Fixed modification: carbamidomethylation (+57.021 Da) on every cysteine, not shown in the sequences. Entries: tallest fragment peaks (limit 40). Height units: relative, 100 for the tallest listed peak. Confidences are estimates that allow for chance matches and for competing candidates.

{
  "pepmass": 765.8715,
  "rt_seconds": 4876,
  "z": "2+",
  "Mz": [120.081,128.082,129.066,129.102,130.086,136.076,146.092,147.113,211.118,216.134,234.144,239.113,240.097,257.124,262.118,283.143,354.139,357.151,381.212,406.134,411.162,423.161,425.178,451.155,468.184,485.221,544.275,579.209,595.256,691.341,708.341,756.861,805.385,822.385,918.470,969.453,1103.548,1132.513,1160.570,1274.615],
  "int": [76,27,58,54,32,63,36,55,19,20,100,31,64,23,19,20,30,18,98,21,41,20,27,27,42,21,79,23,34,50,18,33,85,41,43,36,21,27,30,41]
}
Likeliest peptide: QQNGGQINFYFSK, probability 0.99
Precursor mass error: +1.4 ppm
Intensity explained: 83%
Bond coverage: 10 of 12
Protein match: Microtubule-associated protein futsch,Electromotor neuron-associated protein 2 (MEDL_48354, A0A8S3TQ29)
Organism: Mytilus edulis
Annotation: 234.144 -> y2; 381.212 -> y3; 805.385 -> y6; 544.275 -> y4; 120.081 -> Imm-F; 240.097 -> b2-17; 136.076 -> Imm-Y; 147.113 -> y1; 129.102 -> y1-18; 691.341 -> y5; 918.470 -> y7; 468.184 -> b5-17; 411.162 -> b4-17; 822.385 -> b8-18; 1274.615 -> y11; 969.453 -> b9-18; 595.256 -> b6-18; 756.861 -> prec-18^2; 130.086 -> y1-17; 239.113 -> b2-18; 354.139 -> b3-17; 1160.570 -> y10; 425.178 -> int(NFY); 1132.513 -> b10-18; 257.124 -> b2; 1103.548 -> y9; 216.134 -> y2-18; 262.118 -> int(NF); 357.151 -> int(QNGG); 708.341 -> b7-18

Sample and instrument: The sample analysed here came from Mytilus edulis. The sample: material: digestive gland mitochondria; extract: phosphoprotein enrichment; treatment: hypoxia-reoxygenation (10 min anoxia, 15 min reoxygenation). The peptides result from digestion with trypsin. Data acquired on Q Exactive.